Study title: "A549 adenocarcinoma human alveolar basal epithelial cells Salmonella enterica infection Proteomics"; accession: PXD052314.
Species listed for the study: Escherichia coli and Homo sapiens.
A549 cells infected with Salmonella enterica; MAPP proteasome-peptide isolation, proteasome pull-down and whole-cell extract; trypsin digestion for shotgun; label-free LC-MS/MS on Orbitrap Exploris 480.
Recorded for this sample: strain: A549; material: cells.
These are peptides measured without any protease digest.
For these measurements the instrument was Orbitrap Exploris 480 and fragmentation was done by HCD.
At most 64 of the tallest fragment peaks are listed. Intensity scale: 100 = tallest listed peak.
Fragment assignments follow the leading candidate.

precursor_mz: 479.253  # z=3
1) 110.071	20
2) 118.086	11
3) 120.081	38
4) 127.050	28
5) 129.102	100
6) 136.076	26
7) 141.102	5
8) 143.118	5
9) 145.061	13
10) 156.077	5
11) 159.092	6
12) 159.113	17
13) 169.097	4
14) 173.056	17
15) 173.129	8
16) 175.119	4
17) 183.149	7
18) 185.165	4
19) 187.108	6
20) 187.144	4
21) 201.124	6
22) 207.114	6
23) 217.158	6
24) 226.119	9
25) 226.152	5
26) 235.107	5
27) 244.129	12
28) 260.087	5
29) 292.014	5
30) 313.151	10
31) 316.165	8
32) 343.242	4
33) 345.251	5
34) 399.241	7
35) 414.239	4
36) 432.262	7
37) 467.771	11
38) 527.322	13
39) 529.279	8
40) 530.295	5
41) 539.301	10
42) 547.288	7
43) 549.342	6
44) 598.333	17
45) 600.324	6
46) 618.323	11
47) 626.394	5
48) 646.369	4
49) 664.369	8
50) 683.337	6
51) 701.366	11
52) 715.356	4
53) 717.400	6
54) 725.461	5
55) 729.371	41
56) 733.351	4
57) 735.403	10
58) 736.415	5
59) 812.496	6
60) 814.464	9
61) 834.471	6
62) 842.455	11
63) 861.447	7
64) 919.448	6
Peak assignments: y1 (118.09), Imm-F (120.08), a2 (145.06), b2 (173.06), y3++ (173.13), y2 (217.16), b3 (260.09), y3 (345.25), int(GFKV) (432.26), y10-H2O++ (530.30), y10++ (539.30), y5 (549.34), y6 (664.37), b7-H2O (683.34), y7-H2O (717.40), y7 (735.40), y8 (834.47)
Plausible peptides:
#1 GDSVDKVADGFKVV (prob. 99%)
Monoisotopic mass: 1434.7355 Da
Matched intensity: 24%
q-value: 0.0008
Source protein: GMP synthase [glutamine-hydrolyzing] (GMPS, P49915)
Organism: Homo sapiens